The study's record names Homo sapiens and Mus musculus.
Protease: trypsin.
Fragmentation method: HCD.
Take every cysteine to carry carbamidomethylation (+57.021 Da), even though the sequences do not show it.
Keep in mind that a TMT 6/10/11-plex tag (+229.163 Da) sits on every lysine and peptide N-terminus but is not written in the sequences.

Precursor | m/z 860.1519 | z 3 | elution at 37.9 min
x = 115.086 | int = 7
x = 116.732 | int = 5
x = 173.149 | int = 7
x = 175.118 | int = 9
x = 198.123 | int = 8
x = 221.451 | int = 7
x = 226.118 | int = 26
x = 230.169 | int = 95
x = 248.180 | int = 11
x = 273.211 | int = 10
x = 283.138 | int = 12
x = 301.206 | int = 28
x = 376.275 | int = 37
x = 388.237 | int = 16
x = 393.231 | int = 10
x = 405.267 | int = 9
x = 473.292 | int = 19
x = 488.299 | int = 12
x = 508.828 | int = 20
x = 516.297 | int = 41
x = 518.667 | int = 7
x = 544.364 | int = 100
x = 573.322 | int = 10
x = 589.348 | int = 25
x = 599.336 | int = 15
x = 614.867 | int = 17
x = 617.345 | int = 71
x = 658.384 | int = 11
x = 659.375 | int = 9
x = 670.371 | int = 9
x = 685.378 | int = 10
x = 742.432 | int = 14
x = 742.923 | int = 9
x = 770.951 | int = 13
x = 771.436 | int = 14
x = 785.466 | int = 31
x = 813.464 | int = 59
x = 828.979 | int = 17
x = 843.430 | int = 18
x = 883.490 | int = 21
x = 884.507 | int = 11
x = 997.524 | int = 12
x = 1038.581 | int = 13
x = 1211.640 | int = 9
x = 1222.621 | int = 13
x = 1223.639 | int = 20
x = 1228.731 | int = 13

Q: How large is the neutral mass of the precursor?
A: The calculation (m/z − 1.00728) × 3 returns 2577.434 Da.

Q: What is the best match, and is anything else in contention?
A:
#1 ASQTPVPQGPASPDKDPAK, 99%

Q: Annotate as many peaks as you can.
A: [(376.275, "y1"), (544.364, "y3"), (508.828, "y5++"), (1228.731, "y7"), (614.867, "y7++"), (658.384, "y8++"), (742.432, "y10++"), (883.490, "y13++"), (301.206, "b1"), (388.237, "b2"), (516.297, "b3"), (617.345, "b4"), (813.464, "b6"), (1038.581, "b8"), (599.336, "b4-H2O"), (273.211, "a1"), (488.299, "a3"), (589.348, "a4"), (785.466, "a6"), (198.123, "int PQ-CO"), (226.118, "int PQ"), (283.138, "int PQG"), (473.292, "int DK"), (230.169, "intact tag")]

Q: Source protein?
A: Zinc finger homeobox protein 3 (Zfhx3, E9QMD3, Mus musculus), residues 3420 to 3438.

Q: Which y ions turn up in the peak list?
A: y1, y3, y5, y7, y8, y10 and y13.

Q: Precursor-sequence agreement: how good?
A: With a calculated m/z of 860.1530, the error comes to -1.3 ppm.

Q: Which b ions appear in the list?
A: b1, b2, b3, b4, b6 and b8.